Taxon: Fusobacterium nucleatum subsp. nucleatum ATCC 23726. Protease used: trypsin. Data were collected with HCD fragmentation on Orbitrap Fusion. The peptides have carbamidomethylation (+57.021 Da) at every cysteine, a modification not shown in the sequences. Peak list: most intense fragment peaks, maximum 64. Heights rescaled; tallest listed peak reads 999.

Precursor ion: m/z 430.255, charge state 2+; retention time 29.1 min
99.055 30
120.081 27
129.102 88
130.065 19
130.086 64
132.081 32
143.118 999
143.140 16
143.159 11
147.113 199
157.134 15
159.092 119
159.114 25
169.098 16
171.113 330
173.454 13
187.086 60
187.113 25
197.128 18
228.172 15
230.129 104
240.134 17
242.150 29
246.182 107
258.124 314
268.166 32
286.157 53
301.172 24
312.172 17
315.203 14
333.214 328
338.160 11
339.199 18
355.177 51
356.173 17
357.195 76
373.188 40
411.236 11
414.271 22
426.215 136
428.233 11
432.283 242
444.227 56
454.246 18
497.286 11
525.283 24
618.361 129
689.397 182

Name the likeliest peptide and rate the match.
GLAWVSVK (confidence 99%)

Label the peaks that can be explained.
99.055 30 unknown
120.081 27 unknown
129.102 88 y1-18
130.065 19 unknown
130.086 64 y1-17
132.081 32 unknown
143.118 999 a2
143.140 16 unknown
143.159 11 unknown
147.113 199 y1
157.134 15 unknown
159.092 119 imm(W)
159.114 25 unknown
169.098 16 unknown
171.113 330 b2
173.454 13 unknown
187.086 60 unknown
187.113 25 unknown
197.128 18 unknown
228.172 15 y2-18
230.129 104 internal-AW-28
240.134 17 unknown
242.150 29 b3
246.182 107 y2
258.124 314 internal-AW
268.166 32 unknown
286.157 53 internal-WV
301.172 24 y5-17^2+
312.172 17 unknown
315.203 14 y3-18
333.214 328 y3
338.160 11 unknown
339.199 18 unknown
355.177 51 internal-WVS-18
356.173 17 unknown
357.195 76 internal-AWV
373.188 40 internal-WVS
411.236 11 unknown
414.271 22 y4-18
426.215 136 unknown
428.233 11 b4
432.283 242 y4
444.227 56 internal-AWVS
454.246 18 unknown
497.286 11 unknown
525.283 24 unknown
618.361 129 y5
689.397 182 y6

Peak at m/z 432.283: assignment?
Identity of m/z 432.283: y4 - the last 4 residues (VSVK), charge 1+.

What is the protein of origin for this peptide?
Ribosome biogenesis GTPase YqeH (yqeH, D5RCM8), residues 332 to 339.